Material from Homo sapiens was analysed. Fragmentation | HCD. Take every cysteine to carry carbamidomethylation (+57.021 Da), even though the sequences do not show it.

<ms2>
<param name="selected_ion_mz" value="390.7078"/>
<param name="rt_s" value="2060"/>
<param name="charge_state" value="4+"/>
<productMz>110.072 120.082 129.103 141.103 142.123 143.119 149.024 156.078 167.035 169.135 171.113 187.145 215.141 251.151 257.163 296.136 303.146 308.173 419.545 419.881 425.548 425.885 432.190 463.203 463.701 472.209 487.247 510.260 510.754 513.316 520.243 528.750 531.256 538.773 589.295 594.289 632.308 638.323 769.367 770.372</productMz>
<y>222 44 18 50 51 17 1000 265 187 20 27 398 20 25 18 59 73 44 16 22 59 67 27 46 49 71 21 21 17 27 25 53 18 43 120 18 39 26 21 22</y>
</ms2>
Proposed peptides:
  TIAPTGHLHTVEFH (0.99)
Modified residues: none; Bonds covered: 11 of 13; Protein: tRNA (adenine(58)-N(1))-methyltransferase catalytic subunit TRMT61A (TRMT61A, Q96FX7); Species: Homo sapiens; Residues whose order the peaks leave open: T1-I2, H7-L8
What each peak is: 187.145 (a2), 156.078 (y1), 110.072 (immonium H), 589.295 (y10^2), 303.146 (y2), 425.885 (y11^3 M+1), 425.548 (y11^3), 296.136 (internal TGH), 120.082 (immonium F), 308.173 (internal GHL), 538.773 (y9^2), 632.308 (y5), 432.190 (y3), 251.151 (internal HL), 769.367 (y6), 510.260 (y8^2), 215.141 (b2), 531.256 (y4)